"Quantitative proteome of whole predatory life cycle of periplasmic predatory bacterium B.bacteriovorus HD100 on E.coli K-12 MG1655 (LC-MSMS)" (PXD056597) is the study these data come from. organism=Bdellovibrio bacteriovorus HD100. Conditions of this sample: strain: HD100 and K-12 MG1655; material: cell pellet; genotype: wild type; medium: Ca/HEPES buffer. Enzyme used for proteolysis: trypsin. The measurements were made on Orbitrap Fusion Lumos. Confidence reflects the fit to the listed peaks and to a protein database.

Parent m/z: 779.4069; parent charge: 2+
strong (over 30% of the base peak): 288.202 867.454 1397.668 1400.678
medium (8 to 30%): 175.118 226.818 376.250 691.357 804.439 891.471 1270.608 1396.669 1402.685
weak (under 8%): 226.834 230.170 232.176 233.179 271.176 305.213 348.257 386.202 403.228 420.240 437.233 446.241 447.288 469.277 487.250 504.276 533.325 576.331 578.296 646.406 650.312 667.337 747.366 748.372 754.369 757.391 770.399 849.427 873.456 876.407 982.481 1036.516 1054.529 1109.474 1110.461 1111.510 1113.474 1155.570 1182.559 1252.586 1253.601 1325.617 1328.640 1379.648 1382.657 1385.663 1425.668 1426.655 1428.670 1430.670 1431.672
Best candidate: (+304.21)-AAEDLSYTDIR, 99%
Modifications: a TMTpro tag on the N-terminus
Calculated mass: 1556.8007 Da
Precursor mass error: -0.9 ppm
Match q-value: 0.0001
From protein: BLUF domain-containing protein (Bd0763, Q6MPS8)
Protein positions: 13-23
Organism: Bdellovibrio bacteriovorus
What each peak is: 175.118 [y1], 271.176 [y2-NH3], 288.202 [y2], 305.213 [tag ion], 348.257 [a1], 376.250 [b1], 386.202 [y3-NH3], 403.228 [y3], 447.288 [b2], 487.250 [y4-NH3], 504.276 [y4], 576.331 [b3], 650.312 [y5-NH3], 667.337 [y5], 691.357 [b4], 754.369 [y6], 770.399 [prec-H2O++], 804.439 [b5], 867.454 [y7], 873.456 [b6-H2O], 891.471 [b6], 982.481 [y8], 1036.516 [b7-H2O], 1054.529 [b7], 1182.559 [y10], 1252.586 [b9-H2O], 1270.608 [b9]